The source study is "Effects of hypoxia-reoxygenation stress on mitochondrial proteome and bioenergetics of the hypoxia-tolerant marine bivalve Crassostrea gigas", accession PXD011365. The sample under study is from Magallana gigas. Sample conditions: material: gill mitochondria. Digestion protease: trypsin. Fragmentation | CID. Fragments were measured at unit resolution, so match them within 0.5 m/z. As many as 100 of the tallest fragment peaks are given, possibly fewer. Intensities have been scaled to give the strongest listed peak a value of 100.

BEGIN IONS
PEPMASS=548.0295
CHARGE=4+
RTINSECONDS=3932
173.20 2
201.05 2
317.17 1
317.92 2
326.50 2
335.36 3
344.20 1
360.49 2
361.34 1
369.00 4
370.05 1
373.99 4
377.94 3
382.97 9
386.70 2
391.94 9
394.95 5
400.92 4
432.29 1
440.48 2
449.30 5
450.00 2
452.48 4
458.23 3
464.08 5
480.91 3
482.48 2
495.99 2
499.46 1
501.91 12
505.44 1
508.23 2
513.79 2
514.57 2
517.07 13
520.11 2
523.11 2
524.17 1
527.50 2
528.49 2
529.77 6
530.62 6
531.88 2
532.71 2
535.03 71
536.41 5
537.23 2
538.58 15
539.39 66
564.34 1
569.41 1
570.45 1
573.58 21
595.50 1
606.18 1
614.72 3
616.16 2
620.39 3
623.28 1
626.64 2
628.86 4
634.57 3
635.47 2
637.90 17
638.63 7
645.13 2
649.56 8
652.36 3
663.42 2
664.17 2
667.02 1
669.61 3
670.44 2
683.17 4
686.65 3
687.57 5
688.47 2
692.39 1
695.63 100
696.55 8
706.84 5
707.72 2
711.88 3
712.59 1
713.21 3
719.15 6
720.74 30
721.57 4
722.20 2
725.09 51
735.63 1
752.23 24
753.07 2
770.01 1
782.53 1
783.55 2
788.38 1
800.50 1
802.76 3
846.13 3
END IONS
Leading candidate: QKLESTLDELEDNLEREK, probability 99%
Mods: none
Matched intensity: 31%
Cleavages seen: 5 of 17
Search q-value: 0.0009
Protein: Myosin heavy chain, striated muscle (CGI_10025109, K1QRU8)
Location: 1100-1117
Measured neutral mass: 2188.089 Da
Residues the ladder does not order: Q1-T6, E11-K18
Peak assignments: y8²⁺ (517.07), y9²⁺ (573.58), y9³⁺ (382.97), y10²⁺ (637.90), y11²⁺ (695.63), y12²⁺ (752.23), y12³⁺ (501.91), b7-H2O²⁺ (391.94)